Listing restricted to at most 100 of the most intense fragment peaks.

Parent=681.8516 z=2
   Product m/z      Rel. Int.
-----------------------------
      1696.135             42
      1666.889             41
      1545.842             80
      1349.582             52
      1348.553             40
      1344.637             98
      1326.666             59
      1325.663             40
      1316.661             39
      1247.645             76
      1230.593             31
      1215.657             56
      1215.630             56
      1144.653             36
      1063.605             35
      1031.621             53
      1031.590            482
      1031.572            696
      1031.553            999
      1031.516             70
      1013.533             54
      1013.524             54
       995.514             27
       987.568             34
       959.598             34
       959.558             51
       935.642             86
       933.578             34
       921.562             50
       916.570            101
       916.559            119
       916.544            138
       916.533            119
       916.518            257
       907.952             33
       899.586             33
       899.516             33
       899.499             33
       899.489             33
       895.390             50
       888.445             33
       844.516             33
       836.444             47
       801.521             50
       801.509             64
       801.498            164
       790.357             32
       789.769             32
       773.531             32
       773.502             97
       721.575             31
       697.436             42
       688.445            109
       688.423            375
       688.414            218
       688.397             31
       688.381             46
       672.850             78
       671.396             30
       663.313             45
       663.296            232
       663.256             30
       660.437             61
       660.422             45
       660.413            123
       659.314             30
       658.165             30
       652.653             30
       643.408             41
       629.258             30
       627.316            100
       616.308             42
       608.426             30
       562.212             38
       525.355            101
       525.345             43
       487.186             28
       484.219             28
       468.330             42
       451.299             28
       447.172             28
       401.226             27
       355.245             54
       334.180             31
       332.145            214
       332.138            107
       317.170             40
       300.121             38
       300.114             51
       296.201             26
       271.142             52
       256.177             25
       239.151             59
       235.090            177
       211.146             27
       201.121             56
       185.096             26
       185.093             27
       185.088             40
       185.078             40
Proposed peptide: RVVLGYLDDPSE - confident, 99%
Molecular formula: C60H95N15O21
Calculated mass: 1361.6827 Da
Precursor error: +4.4 ppm
Backbone bonds with an ion: 10 of 11
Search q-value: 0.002
Protein's organism: Homo sapiens
Precursor neutral mass: 1361.689 Da
Annotation: 235.09 y2; 239.15 b2-NH3; 256.18 b2; 300.12 internal DPS; 332.15 y3; 355.25 b3; 447.17 y4; 451.30 b4-NH3; 468.33 b4; 525.36 b5; 660.42 a6; 672.85 p-H2O 2+; 688.41 b6; 773.50 a7; 801.50 b7; 899.50 b8-NH3; 916.52 b8; 1013.53 b9-H2O; 1031.55 b9; 1215.63 b11

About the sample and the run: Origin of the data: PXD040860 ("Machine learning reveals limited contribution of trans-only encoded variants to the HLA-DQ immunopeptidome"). Source organism: Homo sapiens. The sample: run type: fraction series; material: HLA-homozygous B lymphoblastoid cells; medium: RPMI with 15% fetal bovine serum and sodium pyruvate; extract: HLA-DQ-bound peptides (SPVL3 antibody affinity eluate); fraction: RP-HPLC fraction 21. Enzyme field: none; sample not digested. Data were collected on TripleTOF 5600.